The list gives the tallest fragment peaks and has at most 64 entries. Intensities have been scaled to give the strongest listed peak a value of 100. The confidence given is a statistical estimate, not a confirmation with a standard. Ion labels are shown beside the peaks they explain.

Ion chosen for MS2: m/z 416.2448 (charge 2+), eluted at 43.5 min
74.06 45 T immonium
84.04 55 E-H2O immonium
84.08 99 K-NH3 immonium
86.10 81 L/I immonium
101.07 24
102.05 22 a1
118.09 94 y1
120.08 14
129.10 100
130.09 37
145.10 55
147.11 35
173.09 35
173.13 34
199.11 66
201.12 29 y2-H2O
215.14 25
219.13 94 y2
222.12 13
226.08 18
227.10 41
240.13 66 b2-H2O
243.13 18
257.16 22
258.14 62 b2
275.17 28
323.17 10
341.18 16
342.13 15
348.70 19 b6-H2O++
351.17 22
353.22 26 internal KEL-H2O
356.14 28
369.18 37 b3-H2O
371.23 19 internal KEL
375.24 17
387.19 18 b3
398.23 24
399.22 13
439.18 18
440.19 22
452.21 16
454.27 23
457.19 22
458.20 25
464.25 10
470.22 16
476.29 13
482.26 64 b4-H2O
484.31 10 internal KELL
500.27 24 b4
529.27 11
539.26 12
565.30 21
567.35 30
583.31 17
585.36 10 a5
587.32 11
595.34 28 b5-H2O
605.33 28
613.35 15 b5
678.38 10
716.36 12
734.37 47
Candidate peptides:
* EKELLTV | almost certain, 98%
Calculated mass: 830.4749 Da; Precursor error: +0.1 ppm; Share of listed intensity explained: 46%; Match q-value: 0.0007; Source protein: Ribosome-recycling factor, chloroplastic (KIW84_061683, A0A9D4W348); Position in protein: 261-267; Precursor neutral mass: 830.475 Da; Residues the ladder does not order: E1-K2

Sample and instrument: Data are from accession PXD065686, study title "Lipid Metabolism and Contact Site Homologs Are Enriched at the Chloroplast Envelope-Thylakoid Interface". Sampled organism(s): Lathyrus oleraceus. Sample conditions: material: chloroplast membrane fraction; extract: sucrose gradient membrane fraction, in-gel tryptic digest. The proteins had been digested by trypsin. Measurements were performed with Orbitrap Eclipse as the instrument.